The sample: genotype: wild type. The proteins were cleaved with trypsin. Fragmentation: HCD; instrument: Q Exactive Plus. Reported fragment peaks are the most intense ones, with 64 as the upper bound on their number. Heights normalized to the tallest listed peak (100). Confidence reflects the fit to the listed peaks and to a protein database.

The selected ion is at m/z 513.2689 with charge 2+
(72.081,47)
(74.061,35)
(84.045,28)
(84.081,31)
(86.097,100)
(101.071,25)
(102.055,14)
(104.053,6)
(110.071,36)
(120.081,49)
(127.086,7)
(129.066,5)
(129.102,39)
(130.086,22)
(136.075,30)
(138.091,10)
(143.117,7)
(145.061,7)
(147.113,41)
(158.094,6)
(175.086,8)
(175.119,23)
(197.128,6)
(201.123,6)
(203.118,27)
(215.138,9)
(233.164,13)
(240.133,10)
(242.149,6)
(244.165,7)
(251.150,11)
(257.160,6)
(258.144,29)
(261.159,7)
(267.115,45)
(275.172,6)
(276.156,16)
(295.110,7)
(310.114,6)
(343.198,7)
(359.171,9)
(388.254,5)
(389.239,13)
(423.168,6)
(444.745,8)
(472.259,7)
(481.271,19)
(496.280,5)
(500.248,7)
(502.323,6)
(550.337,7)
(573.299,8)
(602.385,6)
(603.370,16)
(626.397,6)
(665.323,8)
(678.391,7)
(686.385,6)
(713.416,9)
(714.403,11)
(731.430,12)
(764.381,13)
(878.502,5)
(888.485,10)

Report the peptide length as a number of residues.
A total of 8 residues.

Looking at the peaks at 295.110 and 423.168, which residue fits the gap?
Taking the difference yields 128.058, in agreement with glutamine (Q), residue mass 128.059.

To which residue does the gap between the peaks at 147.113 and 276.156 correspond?
The difference is 129.043, which corresponds to glutamine (Q) with deamidation, residue mass 129.043.

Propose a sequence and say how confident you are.
1. M[Oxidation]FQTLIQ[Deamidated]K, high

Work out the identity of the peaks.
147.11 y1, 276.16 y2, 389.24 y3, 502.32 y4, 603.37 y5, 731.43 y6, 878.50 y7, 295.11 b2, 423.17 b3, 129.10 y1-H2O, 130.09 y1-NH3, 258.14 y2-H2O, 713.42 y6-H2O, 714.40 y6-NH3, 359.17 b3-CH4SO, 573.30 b5-CH4SO, 686.39 b6-CH4SO, 267.12 a2, 481.27 precursor-CH4SO^2, 343.20 internal-QTL, 74.06 immonium T, 84.05 immonium Q-NH3, 84.08 immonium K-NH3, 86.10 immonium L/I, 101.07 immonium Q, 104.05 immonium M, 120.08 immonium F